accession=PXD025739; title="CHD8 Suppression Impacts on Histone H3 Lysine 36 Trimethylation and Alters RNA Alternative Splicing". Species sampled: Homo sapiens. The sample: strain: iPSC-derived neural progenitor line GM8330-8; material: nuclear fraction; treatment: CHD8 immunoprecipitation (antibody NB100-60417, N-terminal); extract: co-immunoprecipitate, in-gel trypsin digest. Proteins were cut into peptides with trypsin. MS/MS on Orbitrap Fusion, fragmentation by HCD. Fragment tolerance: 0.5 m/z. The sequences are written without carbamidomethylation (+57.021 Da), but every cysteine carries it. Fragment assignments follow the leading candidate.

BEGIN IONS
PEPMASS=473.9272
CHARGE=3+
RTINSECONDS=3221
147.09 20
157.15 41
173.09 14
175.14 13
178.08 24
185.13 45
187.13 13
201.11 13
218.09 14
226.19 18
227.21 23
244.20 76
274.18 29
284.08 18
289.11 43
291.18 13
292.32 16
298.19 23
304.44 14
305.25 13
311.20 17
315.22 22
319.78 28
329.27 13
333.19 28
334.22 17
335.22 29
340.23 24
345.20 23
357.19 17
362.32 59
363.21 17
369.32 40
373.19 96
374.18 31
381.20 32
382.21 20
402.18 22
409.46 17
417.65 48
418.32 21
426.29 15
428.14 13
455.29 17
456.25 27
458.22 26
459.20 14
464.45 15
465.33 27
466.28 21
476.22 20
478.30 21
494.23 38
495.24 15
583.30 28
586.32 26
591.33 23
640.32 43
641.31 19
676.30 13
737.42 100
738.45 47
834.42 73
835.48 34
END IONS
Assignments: y7+ 737.42, y2+ 244.20, y8+ 834.42, y8++ 417.65, y7+ iso1 738.45, b2+ 185.13, y6+ 640.32, a2+ 157.15, y7++ 369.32, y8+ iso1 835.48, y5+ 583.30, b5+ 586.32, b4+ 458.22, y3-NH3+ 340.23, b3+ 298.19, y1+ 147.09, y6+ iso1 641.31, y2-H2O+ 226.19, y3+ 357.19, y5++ 292.32
Leading candidate: LALCQPPGPELPK
Chance of being right: 99%
Mods: only the fixed ones
Monoisotopic mass: 1418.7592 Da
Mass error: +0.4 ppm
Intensity explained: 43%
Bond coverage: 10 of 12
Observed mass: 1418.760 Da
Order not shown by the fragments: L1-A2, P9-E10